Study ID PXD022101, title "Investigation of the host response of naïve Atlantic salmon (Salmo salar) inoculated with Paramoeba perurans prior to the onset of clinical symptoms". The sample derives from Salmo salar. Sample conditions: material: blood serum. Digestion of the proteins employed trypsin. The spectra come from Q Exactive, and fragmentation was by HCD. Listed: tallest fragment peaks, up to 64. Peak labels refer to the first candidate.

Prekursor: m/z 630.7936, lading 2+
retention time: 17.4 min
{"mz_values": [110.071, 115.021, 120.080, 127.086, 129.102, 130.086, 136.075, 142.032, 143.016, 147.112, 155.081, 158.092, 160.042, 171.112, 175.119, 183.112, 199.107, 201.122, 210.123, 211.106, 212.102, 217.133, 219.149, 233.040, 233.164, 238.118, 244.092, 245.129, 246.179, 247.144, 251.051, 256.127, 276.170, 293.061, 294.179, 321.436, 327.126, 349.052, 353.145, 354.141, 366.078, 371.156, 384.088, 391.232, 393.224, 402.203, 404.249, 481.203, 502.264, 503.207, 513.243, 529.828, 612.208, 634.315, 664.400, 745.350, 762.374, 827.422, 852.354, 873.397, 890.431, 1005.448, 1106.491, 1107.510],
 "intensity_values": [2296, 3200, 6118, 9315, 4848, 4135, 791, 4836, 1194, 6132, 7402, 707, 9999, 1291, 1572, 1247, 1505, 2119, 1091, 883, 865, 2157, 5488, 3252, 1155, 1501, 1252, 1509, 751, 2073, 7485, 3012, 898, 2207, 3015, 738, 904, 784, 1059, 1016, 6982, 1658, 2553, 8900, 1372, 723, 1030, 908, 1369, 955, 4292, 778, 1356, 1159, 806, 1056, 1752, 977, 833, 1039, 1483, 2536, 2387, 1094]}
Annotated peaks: Imm-F = 120.080, a2 = 127.086, y1-H2O = 129.102, y1-NH3 = 130.086, y1 = 147.112, b2 = 155.081, int PT-CO = 171.112, int PT = 199.107, int PF-CO = 217.133, b3-H2O = 238.118, int DQ = 244.092, int PF = 245.129, b3 = 256.127, y2-H2O = 276.170, y2 = 294.179, b4-H2O = 353.145, b4 = 371.156, y3 = 391.232, b5-H2O = 481.203, y4-H2O = 502.264, y5 = 634.315, y6-NH3 = 745.350, y6 = 762.374, y7-NH3 = 873.397, y7 = 890.431, y8 = 1005.448, y9 = 1106.491
Candidate: GPTDQQNEPFK
Probability: 0.99
Molecular formula: C54H81N15O20
Precursor error: -4.4 ppm
Cleavages seen: 8 of 10
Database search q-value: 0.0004
Source protein: Alpha-2-macroglobulin isoform X1 (LOC106612536, A0ABM3FAW8)
Protein's organism: Salmo salar
Order not shown by the fragments: G1-P2, N7-E8